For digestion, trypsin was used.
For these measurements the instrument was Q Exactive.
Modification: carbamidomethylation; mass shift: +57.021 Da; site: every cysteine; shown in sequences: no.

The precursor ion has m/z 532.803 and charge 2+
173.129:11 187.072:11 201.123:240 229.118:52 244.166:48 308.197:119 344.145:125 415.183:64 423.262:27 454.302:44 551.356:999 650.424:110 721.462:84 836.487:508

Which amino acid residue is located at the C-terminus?
Lysine [K].

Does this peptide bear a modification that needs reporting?
Nope.

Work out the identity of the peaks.
244.166	y2 +PK
454.302	y4 +PL
551.356	y5 +P
650.424	y6 +V
721.462	y7 +A
836.487	y8 +D
229.118	b2 +DI
344.145	b3 +D
415.183	b4 +A
201.123	a2
187.072	int. DA
308.197	int. PPL

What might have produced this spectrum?
DIDAVPPLPK
Probability correct: 99%

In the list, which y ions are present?
y2, y4, y5, y6, y7 and y8.